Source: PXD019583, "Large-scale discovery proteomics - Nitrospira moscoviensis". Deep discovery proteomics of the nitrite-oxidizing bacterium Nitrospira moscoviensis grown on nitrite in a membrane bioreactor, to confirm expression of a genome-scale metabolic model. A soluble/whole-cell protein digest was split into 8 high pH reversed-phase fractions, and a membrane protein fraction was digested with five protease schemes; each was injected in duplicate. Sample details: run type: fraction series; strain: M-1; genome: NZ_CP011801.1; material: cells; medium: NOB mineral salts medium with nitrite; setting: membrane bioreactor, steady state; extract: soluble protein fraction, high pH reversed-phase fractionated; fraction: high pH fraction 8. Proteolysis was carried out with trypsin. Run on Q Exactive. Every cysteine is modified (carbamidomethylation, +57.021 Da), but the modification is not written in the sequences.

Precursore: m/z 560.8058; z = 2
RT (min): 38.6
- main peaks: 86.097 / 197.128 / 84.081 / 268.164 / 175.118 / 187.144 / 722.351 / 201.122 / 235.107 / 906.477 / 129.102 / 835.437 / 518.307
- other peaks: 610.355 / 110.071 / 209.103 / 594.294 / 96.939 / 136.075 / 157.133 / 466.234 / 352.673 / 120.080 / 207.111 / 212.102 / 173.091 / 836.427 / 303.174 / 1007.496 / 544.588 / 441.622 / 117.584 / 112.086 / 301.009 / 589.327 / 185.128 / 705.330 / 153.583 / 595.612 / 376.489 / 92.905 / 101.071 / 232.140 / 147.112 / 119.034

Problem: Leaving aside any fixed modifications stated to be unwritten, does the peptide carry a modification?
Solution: No, none.

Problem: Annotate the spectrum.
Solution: y1 +R (175.12) | y2 +G (232.14) | y3 +A (303.17) | y4 +Y (466.23) | y5 +Q (594.29) | y6 +Q (722.35) | y7 +L (835.44) | y8 +A (906.48) | y6-NH3 (705.33) | b2-H2O (197.13) | b3-H2O (268.16) | a2 (187.14) | int AL-CO (157.13) | int TA (173.09) | int AL (185.13) | int YA-CO (207.11) | int YA (235.11) | imm. L/I (86.10) | imm. Q (101.07) | imm. R-NH3 (112.09) | imm. Y (136.08)

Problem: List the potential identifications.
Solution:
1) LTALQQYAGR (almost certain, 99%)

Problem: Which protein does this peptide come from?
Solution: DNA polymerase III subunit delta' (holB, A0A0K2GFV6), residues 305 to 314.

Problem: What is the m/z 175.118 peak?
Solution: The signal at m/z 175.118 is annotated y1: the last residue (R), charge 1+.

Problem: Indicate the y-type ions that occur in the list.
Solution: y1, y2, y3, y4, y5, y6, y7 and y8.

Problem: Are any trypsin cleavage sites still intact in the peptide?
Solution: No missed cleavages.